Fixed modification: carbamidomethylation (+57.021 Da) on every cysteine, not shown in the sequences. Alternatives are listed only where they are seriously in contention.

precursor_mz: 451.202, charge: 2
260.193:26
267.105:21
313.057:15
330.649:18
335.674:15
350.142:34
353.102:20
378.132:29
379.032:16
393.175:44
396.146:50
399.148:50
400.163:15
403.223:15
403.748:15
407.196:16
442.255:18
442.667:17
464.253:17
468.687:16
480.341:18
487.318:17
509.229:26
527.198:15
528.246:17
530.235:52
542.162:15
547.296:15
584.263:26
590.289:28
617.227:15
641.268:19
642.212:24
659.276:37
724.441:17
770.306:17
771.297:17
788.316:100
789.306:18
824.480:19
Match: LEEHMDK [98%]
Matched intensity: 37% | Bonds covered: 4 of 6 | Measured neutral mass: 900.389 Da | Peptide ends: one end was not made by the enzyme
Assigned peaks:
| m/z | ion |
|---|---|
| 393.175 | y3 |
| 530.235 | y4 |
| 659.276 | y5 |
| 788.316 | y6 |
| 509.229 | b4 |
| 641.268 | y5-H2O |
| 770.306 | y6-H2O |
| 771.297 | y6-NH3 |
| 396.146 | int(EEH) |

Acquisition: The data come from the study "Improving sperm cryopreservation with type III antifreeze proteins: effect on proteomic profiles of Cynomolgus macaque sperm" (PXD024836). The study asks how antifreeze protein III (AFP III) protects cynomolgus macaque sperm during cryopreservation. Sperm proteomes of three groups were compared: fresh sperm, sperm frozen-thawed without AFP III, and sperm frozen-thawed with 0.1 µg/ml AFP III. Sample details: organism: Macaca fascicularis; material: sperm. The protease here was trypsin. Measurements were performed with timsTOF Pro as the instrument.